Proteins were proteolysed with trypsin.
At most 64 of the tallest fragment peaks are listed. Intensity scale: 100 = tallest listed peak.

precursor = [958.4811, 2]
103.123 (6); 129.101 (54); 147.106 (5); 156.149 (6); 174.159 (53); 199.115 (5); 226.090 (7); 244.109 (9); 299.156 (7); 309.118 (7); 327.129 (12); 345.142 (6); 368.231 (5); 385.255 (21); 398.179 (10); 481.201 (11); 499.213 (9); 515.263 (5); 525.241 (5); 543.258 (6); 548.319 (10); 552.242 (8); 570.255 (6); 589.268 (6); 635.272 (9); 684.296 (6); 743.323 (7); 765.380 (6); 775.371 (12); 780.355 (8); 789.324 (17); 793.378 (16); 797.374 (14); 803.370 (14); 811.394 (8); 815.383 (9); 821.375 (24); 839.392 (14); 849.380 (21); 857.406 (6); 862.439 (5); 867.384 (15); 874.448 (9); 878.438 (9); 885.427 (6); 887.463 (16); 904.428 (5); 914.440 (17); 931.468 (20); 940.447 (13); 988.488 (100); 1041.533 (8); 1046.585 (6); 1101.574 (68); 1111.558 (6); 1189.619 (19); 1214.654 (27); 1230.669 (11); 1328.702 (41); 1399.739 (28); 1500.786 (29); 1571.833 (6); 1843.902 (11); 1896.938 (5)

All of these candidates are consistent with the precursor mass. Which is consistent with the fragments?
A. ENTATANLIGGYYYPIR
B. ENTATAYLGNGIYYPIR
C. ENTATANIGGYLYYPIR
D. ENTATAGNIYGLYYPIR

The answer is ENTATANLIGGYYYPIR, option A. b and y ions that find a matching peak: 13 for A, 7 for B, 10 for C and 7 for D.

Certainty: 99%
Interpreted peaks: 385.255 y(3); 548.319 y(4); 874.448 y(6); 931.468 y(7); 988.488 y(8); 1101.574 y(9); 1214.654 y(10); 1328.702 y(11); 1399.739 y(12); 1500.786 y(13); 1571.833 y(14); 345.142 b(3); 815.383 b(8); 368.231 y(3)-NH3; 914.440 y(7)-NH3; 327.129 b(3)-H2O; 499.213 b(5)-H2O; 570.255 b(6)-H2O; 684.296 b(7)-H2O; 797.374 b(8)-H2O